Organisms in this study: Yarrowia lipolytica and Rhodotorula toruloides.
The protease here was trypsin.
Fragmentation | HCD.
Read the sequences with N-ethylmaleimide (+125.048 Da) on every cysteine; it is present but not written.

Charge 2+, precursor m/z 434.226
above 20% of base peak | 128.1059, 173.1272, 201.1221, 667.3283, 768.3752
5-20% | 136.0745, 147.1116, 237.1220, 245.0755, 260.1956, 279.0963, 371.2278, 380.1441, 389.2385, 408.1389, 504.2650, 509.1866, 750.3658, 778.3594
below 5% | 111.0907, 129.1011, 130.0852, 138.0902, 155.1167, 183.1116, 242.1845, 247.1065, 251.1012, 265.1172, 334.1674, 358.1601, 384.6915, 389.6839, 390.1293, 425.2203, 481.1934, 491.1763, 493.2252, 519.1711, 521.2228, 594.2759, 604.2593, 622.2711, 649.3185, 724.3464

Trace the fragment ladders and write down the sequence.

From precursor m/z 434.226 and charge 2+, the neutral mass comes to 866.437 Da.

Series: y; read from: C-terminus; start: water plus a proton (19.018):
y1 147.1116: +128.0938 = K
y2 260.1956: +113.0840 = L/I
y3 389.2385: +129.0429 = E
y4 504.2650: +115.0265 = D
y5 667.3283: +163.0633 = Y
y6 768.3752: +101.0469 = T
Remaining mass between the last y ion and MH+: 99.07 = V

The peptide that matches is VTYDELK, with a calculated mass of 866.439 Da. The masses do not tell L from I, so that choice is not read from the ladders.

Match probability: 0.99
Peak labels:
667.3283,y5
768.3752,y6
173.1272,a2
201.1221,b2
260.1956,y2
504.2650,y4
408.1389,YDE internal
389.2385,y3
136.0745,Imm-Y
371.2278,y3-H2O
509.1866,TYDE internal
147.1116,y1
279.0963,YD internal
245.0755,DE internal
380.1441,TYD internal
750.3658,y6-H2O
237.1220,TY-CO internal
129.1011,y1-H2O
521.2228,YDEL internal
358.1601,DEL internal
425.2203,parent-H2O²⁺
130.0852,y1-NH3
384.6915,y6²⁺
265.1172,TY internal
242.1845,y2-H2O
183.1116,b2-H2O
334.1674,y5²⁺
649.3185,y5-H2O
390.1293,YDE-H2O internal
251.1012,YD-CO internal
247.1065,TY-H2O internal